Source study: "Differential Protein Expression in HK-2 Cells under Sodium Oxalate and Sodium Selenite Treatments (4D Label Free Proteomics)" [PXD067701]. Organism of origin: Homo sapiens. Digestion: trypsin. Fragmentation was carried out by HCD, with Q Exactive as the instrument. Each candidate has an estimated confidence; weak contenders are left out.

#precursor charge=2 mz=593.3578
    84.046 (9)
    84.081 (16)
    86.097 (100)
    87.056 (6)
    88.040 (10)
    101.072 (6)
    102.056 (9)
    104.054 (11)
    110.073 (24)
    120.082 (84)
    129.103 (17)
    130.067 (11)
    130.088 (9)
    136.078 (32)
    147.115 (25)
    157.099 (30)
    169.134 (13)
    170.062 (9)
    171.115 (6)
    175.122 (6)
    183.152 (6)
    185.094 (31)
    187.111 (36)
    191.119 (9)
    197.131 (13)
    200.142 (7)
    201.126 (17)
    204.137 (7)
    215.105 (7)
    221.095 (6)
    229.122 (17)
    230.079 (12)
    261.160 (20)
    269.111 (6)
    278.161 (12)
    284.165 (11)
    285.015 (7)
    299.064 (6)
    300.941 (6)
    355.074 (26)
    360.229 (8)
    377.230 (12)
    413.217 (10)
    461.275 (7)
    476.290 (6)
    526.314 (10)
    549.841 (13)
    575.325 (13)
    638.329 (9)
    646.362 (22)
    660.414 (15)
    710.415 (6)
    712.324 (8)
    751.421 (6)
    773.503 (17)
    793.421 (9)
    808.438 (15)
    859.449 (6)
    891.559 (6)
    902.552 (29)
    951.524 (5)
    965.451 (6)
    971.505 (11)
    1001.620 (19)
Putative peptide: SPVELALVVMK (confidence 99%)
Molecular formula: C54H96N12O15S | Monoisotopic mass: 1184.6839 Da | Error: +14.5 ppm | Matched intensity: 41% | Bond coverage: 9 of 10 | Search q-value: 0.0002 | From protein: UDP-glucose:glycoprotein glucosyltransferase 1 (UGGT1, Q9NYU2) | Position in protein: 337-347 | Taxon: Homo sapiens | Precursor neutral mass: 1184.701 Da | Peptide ends: one end was not made by the enzyme
Identified fragments: 147.12 is y1+, 278.16 is y2+, 377.23 is y3+, 476.29 is y4+, 660.41 is y6+, 773.50 is y7+, 902.55 is y8+, 1001.62 is y9+, 549.84 is y10++, 185.09 is b2+, 284.17 is b3+, 710.42 is b7+, 129.10 is y1-H2O+, 130.09 is y1-NH3+, 157.10 is a2+, 84.05 is imm E-H2O, 84.08 is imm K-NH3, 86.10 is imm L/I, 102.06 is imm E, 104.05 is imm M